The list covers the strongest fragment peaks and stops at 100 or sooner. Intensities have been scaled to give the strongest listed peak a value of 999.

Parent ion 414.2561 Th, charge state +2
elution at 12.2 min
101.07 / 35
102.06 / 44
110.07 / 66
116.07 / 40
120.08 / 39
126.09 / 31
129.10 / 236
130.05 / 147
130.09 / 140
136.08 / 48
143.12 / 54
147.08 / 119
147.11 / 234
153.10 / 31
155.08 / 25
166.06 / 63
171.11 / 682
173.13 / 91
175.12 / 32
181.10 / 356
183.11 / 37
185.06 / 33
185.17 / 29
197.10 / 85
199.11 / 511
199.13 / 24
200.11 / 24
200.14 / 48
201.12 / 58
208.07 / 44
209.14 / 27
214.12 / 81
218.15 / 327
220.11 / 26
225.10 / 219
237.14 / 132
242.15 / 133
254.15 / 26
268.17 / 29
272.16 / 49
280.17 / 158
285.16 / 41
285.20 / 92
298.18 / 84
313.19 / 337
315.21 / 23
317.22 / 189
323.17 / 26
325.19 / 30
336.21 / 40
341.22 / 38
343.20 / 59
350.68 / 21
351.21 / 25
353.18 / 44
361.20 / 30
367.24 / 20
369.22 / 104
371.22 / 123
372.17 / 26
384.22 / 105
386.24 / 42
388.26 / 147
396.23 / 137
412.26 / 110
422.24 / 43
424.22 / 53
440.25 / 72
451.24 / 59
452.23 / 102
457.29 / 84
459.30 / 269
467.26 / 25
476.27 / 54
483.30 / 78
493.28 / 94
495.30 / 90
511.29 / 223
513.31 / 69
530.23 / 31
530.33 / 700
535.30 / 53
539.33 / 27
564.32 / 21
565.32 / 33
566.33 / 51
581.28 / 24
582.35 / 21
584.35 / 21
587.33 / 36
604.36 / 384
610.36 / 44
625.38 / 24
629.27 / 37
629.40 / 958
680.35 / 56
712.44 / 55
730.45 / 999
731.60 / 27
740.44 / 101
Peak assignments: y1 at 147.11, y2 at 218.15, y3 at 317.22, y4 at 388.26, y5 at 459.30, y6 at 530.33, y7 at 629.40, y7 2+ at 315.21, y8 at 730.45, b2 at 199.11, b3 at 298.18, b4 at 369.22, b5 at 440.25, b6 at 511.29, b7 at 610.36, y1-H2O at 129.10, y1-NH3 at 130.09, y2-H2O at 200.14, y2-NH3 at 201.12, y6-NH3 at 513.31, y8-H2O at 712.44, b2-H2O at 181.10, b3-H2O at 280.17, b4-H2O at 351.21, b5-H2O at 422.24, b6-H2O at 493.28, a2 at 171.11, a4 at 341.22, a5 at 412.26, a6 at 483.30, internal AAA at 214.12, internal VAA at 242.15, internal TVA-H2O at 254.15, internal TVA at 272.16, internal VAAA at 313.19, internal TVAA at 343.20
Proposed sequence: PTVAAAVAK
Est. probability: 99%
Other possibilities: n/a
Molecular formula: C37H66N10O11 | Calculated mass: 826.4913 Da | Precursor mass error: +7.7 ppm | Share of listed intensity explained: 67% | Backbone bonds with an ion: 8 of 8 | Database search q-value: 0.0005 | Protein: Malate dehydrogenase (Oxaloacetate-decarboxylating) (DEACI_2825, A0A8S0XCG2) | Precursor neutral mass: 826.498 Da | Order not shown by the fragments: none

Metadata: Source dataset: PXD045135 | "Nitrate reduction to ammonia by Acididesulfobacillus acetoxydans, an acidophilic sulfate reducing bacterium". The sample was obtained from Acididesulfobacillus acetoxydans. The peptides result from digestion with trypsin. Instrument: Orbitrap Exploris 480, HCD.